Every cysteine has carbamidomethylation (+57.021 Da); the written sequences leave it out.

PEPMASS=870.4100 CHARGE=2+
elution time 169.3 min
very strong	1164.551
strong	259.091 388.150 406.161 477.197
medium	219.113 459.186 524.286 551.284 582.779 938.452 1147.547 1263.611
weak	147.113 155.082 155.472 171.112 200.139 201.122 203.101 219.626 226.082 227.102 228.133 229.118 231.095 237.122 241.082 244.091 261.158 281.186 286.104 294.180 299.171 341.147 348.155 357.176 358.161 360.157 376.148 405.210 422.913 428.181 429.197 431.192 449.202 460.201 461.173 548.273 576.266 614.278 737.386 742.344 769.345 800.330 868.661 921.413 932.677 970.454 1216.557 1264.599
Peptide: EEFAVPENSSVQ(deam)QFK
Confidence: 0.60
Also possible: EEFAVPENSSVQQ(deam)FK (0.40)
Too few site-determining ions to place the modification firmly.
Identified fragments under the best match: y1 (147.11), int(AV) (171.11), int(VQ(deam)-CO) (201.12), int(FA) (219.11), int(EN-H2O) (226.08), int(PE) (227.10), int(VQ(deam)) (229.12), a2 (231.10), b2-H2O (241.08), int(EN) (244.09), b2 (259.09), y2 (294.18), int(PEN) (341.15), int(EFA) (348.16), int(VQ(deam)Q) (357.18), b3-H2O (388.15), y3-NH3 (405.21), b3 (406.16), a4 (449.20), b4-H2O (459.19), b4 (477.20), a5 (548.27), y4 (551.28), b5 (576.27), y10 2+ (582.78), int(PENSSV) (614.28), y6 (737.39), y8-NH3 (921.41), y8 (938.45), y10-NH3 (1147.55), y10 (1164.55), y11 (1263.61)

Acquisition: The material is from Homo sapiens. Experimental condition: strain: U2OS; material: whole cell lysate; method: SILAC (light vs heavy arginine), Q Exactive Top10 DDA. The digest was prepared with trypsin. Note that fragmentation was by HCD.